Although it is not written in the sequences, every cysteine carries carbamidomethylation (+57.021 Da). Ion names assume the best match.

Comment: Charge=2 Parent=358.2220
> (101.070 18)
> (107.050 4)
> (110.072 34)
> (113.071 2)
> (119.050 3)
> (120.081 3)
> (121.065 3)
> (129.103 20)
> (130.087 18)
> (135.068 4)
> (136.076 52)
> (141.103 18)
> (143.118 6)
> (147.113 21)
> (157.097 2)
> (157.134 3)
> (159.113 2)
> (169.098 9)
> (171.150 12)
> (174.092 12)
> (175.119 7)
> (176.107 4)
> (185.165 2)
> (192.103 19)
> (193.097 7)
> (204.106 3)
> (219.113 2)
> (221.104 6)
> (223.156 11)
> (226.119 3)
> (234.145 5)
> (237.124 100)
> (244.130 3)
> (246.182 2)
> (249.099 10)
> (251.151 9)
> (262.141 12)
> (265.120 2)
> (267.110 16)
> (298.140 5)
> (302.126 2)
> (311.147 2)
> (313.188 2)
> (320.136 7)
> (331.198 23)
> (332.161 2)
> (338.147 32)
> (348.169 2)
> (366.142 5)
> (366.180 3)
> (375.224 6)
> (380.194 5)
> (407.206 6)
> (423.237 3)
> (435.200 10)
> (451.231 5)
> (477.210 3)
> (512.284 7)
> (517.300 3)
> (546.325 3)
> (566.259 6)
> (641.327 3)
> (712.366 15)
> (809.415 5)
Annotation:
129.103 → y(1)-H2O
130.087 → y(1)-NH3
147.113 → y(1)
171.150 → a(2)
234.145 → y(2)
313.188 → y(3)-H2O
331.198 → y(3)
517.300 → y(5)
Proposed peptide: VVSVPSK
Confidence: very likely
Mods: none
Molecular formula: C32H58N8O10
Error: +2.6 ppm
Explained intensity: 16%
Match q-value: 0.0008
Measured neutral mass: 714.429 Da
Stretches of unproven order: S3-V4
Probable co-eluting peptide: TYPAEHIDK (3+), giving y(2) 262.141, b(2) 265.120, y(3) 375.224, y(4) 512.284, y(5) 641.327, y(6) 712.366, y(7) 809.415

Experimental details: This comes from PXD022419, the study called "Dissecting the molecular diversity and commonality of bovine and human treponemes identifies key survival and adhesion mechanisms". Recorded for this sample: material: cell pellet. The digest was prepared with trypsin. Which instrument? Q Exactive.